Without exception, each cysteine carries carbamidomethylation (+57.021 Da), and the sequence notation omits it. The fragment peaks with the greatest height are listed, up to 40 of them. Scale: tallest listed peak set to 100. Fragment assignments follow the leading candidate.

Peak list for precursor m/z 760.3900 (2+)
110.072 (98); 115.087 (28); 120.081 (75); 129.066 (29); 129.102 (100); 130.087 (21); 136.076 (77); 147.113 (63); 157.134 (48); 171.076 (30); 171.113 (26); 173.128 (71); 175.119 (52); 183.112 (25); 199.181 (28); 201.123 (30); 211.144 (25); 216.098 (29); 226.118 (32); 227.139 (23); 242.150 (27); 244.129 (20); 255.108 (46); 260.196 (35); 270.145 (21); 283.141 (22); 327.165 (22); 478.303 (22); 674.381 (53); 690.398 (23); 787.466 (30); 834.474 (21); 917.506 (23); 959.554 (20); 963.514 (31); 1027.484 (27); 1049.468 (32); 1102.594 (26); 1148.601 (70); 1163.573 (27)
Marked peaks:
147.113 → y1
260.196 → y2
478.303 → y4
834.474 → y7
963.514 → y8
1148.601 → y10
129.066 → b2
216.098 → b3
129.102 → y1-H2O
130.087 → y1-NH3
255.108 → b4-H2O
226.118 → internal SGV-H2O
244.129 → internal SGV
120.081 → imm F
Candidate: GASGVGQEQIDAFLK
Est. probability: 0.99
Alternatives: n/a
Monoisotopic mass: 1518.7678 Da
Matched intensity: 39%
Cleavages seen: 8 of 14
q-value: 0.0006
Order not fixed by the main ion series: G1-A2, G4-V5, G6-Q7, Q9-D11, A12-F13

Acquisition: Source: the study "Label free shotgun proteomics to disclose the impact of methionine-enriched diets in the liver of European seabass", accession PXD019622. The sample was prepared from Dicentrarchus labrax. Sample conditions: material: liver; time: 85 days of feeding. Proteolysis was carried out with trypsin. The mass spectrometer was Q Exactive.